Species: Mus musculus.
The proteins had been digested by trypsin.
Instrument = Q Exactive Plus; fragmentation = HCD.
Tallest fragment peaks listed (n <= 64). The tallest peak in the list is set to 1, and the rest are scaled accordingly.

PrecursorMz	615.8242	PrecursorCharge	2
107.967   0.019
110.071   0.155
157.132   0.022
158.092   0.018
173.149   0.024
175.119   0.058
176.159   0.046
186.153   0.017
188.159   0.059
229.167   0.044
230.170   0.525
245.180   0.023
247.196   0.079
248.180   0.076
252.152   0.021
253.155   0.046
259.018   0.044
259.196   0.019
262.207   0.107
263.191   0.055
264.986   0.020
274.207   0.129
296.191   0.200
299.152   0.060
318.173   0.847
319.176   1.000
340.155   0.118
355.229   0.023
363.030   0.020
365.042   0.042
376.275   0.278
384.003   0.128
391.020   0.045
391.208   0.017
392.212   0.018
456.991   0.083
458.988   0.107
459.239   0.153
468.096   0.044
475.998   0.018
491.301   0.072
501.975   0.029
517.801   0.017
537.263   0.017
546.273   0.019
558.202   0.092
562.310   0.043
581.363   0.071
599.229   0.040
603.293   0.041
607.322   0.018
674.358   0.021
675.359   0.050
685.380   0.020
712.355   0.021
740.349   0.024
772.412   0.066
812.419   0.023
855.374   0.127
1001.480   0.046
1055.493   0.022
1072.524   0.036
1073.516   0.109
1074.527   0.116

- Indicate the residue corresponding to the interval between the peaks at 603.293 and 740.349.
  The interval measures 137.056 and matches histidine (H), residue mass 137.059.

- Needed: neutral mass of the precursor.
  Mass (neutral) 1229.634 Da, computed as (m/z − 1.00728) × 2.

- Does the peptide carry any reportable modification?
  Yes; a TMT 6/10/11-plex tag on the N-terminus and a TMT 6/10/11-plex tag on K8.

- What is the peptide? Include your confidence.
  [TMT6plex]-GGDSGHDK[TMT6plex], secure

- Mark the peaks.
  110.071	Imm-H
230.170	whole tag
259.196	a1
376.275	y1
459.239	b3
491.301	y2
546.273	b4
603.293	b5
685.380	y4
712.355	a6
740.349	b6
772.412	y5
855.374	b7

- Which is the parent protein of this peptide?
  Ribosomal protein S6 kinase alpha-5 (Rps6ka5, Q8C050), residues 226 to 233.

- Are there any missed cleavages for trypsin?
  The peptide contains none.